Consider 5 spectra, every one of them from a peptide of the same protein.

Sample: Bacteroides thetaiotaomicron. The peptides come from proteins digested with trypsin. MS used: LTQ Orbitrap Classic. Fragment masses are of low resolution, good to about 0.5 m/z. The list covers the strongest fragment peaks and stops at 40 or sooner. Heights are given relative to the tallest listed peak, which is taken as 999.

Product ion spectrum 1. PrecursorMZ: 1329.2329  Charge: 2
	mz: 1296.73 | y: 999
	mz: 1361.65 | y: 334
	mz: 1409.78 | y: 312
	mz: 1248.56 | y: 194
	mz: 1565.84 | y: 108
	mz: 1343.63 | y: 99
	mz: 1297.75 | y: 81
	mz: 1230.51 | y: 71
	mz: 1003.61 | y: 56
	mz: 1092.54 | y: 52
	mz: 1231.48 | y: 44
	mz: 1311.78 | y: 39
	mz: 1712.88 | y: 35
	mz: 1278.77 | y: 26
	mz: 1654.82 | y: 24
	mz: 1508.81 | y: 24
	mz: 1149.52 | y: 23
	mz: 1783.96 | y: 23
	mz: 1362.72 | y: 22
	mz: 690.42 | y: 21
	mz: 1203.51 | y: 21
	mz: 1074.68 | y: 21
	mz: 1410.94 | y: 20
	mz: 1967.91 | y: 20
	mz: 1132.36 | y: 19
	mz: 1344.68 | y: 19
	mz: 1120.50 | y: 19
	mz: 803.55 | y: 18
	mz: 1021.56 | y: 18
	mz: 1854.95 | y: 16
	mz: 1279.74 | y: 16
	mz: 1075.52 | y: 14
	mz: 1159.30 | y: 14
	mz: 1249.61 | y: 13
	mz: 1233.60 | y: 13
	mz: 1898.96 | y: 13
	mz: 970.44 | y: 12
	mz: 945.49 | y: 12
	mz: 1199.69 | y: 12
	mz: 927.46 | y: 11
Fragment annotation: y6 (690.42), y9 (1003.61), y11 (1199.69), y12 (1296.73), y13 (1409.78), y14 (1508.81), y15 (1565.84), y16 (1712.88), y17 (1783.96), b9 (945.49), b10 (1092.54), b11 (1149.52), b12 (1248.56), b13 (1361.65), b16 (1654.82), b18 (1854.95), y12-H2O (1278.77), b9-H2O (927.46), b10-H2O (1074.68), b12-H2O (1230.51), b13-H2O (1343.63), b12-H2O M+1 (1231.48), b12 M+1 (1249.61), y12-H2O M+1 (1279.74), y12 M+1 (1297.75), b13 M+1 (1362.72), y13 M+1 (1410.94)
Proposed sequence: QVIFLSADAFGVLPPVSILNAEQTK 0.99

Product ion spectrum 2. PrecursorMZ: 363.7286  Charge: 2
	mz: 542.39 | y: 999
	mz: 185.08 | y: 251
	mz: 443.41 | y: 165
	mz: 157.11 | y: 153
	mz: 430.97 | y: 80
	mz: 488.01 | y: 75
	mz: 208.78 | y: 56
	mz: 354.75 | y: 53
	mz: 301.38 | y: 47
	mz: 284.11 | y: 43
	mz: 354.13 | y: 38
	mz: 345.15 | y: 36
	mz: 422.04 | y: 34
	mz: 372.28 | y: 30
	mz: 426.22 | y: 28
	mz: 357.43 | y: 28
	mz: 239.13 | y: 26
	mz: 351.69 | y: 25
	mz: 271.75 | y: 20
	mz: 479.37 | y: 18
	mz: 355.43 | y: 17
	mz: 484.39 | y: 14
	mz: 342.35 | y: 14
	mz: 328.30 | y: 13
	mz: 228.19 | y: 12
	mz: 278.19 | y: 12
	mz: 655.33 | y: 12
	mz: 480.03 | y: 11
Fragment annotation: y3 (301.38), y4 (372.28), y5 (443.41), y6 (542.39), y6++ (271.75), b2 (185.08), a2 (157.11), precursor-H2O++ (354.75)
Proposed sequence: ALVAAGPK 0.99

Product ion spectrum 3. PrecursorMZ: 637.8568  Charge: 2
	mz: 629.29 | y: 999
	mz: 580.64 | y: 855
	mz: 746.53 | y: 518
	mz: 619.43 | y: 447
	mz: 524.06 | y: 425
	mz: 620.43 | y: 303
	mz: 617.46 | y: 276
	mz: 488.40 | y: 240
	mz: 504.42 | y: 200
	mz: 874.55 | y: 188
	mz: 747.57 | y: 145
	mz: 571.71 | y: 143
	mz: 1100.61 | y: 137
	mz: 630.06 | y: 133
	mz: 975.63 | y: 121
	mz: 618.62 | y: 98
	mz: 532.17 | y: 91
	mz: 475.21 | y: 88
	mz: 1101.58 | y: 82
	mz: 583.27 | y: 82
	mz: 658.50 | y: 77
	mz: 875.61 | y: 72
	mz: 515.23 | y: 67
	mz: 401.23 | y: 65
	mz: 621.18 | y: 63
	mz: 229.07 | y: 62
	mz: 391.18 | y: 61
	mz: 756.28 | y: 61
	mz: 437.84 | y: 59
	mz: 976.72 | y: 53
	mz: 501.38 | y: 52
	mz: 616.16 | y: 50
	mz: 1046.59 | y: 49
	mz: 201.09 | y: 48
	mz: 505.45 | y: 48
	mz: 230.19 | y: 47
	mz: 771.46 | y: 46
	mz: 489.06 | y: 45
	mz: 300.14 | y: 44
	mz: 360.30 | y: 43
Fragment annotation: y4 (504.42), y5 (617.46), y6 (746.53), y7 (874.55), y7++ (437.84), y8 (975.63), y8++ (488.40), y9 (1046.59), y9++ (524.06), y10++ (580.64), b2 (229.07), b3 (300.14), b4 (401.23), b6 (658.50), b7 (771.46), b10 (1100.61), a2 (201.09), a5 (501.38), precursor-H2O++ (629.29), y4 M+1 (505.45), y5 M+1 (618.62), y6 M+1 (747.57), y7 M+1 (875.61), y8 M+1 (976.72), b10 M+1 (1101.58)
Proposed sequence: DLATKELSNKR 0.99

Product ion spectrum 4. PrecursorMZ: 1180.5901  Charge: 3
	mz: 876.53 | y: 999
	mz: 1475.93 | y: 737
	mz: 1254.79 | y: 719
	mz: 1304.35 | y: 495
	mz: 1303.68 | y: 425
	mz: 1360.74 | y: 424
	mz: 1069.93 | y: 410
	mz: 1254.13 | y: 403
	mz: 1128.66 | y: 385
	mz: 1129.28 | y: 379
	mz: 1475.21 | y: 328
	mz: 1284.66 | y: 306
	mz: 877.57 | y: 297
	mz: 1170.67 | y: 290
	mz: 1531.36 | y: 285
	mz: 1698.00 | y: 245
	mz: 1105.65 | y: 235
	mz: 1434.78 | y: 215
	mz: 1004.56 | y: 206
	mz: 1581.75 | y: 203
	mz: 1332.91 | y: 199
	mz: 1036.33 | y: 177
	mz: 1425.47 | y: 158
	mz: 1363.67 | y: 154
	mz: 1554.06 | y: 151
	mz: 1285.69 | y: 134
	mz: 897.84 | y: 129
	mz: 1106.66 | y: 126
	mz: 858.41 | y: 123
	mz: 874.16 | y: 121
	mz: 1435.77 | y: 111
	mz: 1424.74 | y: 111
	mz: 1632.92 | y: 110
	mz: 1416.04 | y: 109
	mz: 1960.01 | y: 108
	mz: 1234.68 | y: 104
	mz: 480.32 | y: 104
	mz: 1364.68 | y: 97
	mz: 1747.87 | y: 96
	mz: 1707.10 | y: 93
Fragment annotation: y4 (480.32), y8 (876.53), y9 (1004.56), y10 (1105.65), y11 (1234.68), y12 (1363.67), y13 (1434.78), y14 (1581.75), y16++ (897.84), y20++ (1128.66), y22++ (1254.13), y23++ (1303.68), y25++ (1424.74), y26++ (1475.21), y29+++ (1069.93), b11 (1170.67), b12 (1284.66), b16++ (874.16), b24++ (1332.91), b30++ (1632.92), y8-H2O (858.41), y18++ or y28+++ (1036.33), y8 M+1 (877.57), y10 M+1 (1106.66), b12 M+1 (1285.69), y13 M+1 (1435.77)
Proposed sequence: YGITGVTEIVHNPSYDVLFAEETKPGLEGFEK 0.99

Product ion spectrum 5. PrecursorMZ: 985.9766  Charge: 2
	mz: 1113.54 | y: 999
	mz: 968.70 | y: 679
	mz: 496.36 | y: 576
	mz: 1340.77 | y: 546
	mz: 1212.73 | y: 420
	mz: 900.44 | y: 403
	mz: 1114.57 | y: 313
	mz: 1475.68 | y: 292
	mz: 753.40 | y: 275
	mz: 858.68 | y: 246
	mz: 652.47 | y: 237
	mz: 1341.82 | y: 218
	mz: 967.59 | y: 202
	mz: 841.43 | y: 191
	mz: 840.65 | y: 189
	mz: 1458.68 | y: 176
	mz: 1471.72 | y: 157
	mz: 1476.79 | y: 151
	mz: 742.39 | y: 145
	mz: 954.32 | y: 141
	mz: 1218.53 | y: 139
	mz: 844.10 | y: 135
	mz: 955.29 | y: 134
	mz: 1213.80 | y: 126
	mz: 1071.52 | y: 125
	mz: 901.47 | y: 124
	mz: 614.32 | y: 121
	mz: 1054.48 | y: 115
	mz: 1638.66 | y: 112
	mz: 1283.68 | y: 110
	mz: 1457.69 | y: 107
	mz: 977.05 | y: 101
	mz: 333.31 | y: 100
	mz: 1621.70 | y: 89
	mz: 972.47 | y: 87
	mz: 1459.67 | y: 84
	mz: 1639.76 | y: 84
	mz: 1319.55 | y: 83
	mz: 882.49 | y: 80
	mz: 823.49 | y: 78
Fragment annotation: y3 (333.31), y4 (496.36), y6 (652.47), y7 (753.40), y8 (900.44), y10 (1113.54), y11 (1212.73), y12 (1283.68), y13 (1340.77), y14 (1471.72), y16++ (844.10), b10 (972.47), b11 (1071.52), b12 (1218.53), b13 (1319.55), b15 (1475.68), b16 (1638.66), y8-H2O (882.49), b6-NH3 (614.32), b8-NH3 (742.39), b9-NH3 (841.43), b11-NH3 (1054.48), b15-H2O (1457.69), b15-NH3 (1458.68), b16-NH3 (1621.70), precursor-H2O++ (977.05), y8 M+1 (901.47), y10 M+1 (1114.57), y11 M+1 (1213.80), y13 M+1 (1341.82), b15-NH3 M+1 (1459.67), b15 M+1 (1476.79), b16 M+1 (1639.76)
Proposed sequence: GQVTNMGAVNVM(+15.99)TGVYTGR 0.99

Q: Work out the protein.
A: Phosphoenolpyruvate carboxykinase (ATP) (pckA, Q8A414).

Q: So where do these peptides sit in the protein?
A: YGITGVTEIVHNPSYDVLFAEETKPGLEGFEK (9-40), GQVTNMGAVNVMTGVYTGR (41-59), DLATKELSNKR (100-110), QVIFLSADAFGVLPPVSILNAEQTK (351-375), ALVAAGPK (527-534).

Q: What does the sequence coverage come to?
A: covered=95; length=535 residues; coverage=18%